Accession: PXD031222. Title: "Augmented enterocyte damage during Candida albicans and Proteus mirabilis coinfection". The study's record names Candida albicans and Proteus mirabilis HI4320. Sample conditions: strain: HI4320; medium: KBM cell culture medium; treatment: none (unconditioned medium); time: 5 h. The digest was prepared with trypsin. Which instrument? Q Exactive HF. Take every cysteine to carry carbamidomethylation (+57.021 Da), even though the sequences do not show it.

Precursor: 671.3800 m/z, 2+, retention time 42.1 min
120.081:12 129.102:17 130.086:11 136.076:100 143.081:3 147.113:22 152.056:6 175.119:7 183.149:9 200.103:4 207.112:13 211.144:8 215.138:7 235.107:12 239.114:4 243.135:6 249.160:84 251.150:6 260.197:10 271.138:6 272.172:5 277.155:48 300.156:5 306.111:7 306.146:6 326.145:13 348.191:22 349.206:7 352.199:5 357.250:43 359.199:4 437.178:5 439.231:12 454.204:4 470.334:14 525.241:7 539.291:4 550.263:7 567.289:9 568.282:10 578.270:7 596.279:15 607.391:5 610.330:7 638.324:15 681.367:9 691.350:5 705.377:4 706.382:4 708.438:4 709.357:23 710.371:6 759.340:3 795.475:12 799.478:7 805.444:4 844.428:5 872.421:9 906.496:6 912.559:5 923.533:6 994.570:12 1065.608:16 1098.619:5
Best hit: IYAAQSTHLPLK - 0.99
Modifications: none
Error: +0.2 ppm
Matched intensity: 71%
Cleavages seen: 10 of 11
Species: Proteus mirabilis
Measured neutral mass: 1340.745 Da
Matched peaks:
ion	m/z
y1-H2O	129.102
y1-NH3	130.086
imm. Y	136.076
internal AA	143.081
y1	147.113
internal LP-CO	183.149
internal AQ	200.103
internal YA-CO	207.112
internal LP	211.144
internal YA	235.107
internal TH	239.114
a2	249.160
internal HL	251.150
y2	260.197
internal AAQ	271.138
b2	277.155
internal YAA	306.146
internal STH	326.145
b3	348.191
internal THL	352.199
y3	357.250
internal STHL	439.231
internal QSTH	454.204
y4	470.334
y5	607.391
y6	708.438
y7	795.475
a8	844.428
b8	872.421
y8-NH3	906.496
y8	923.533
y9	994.570
y10	1065.608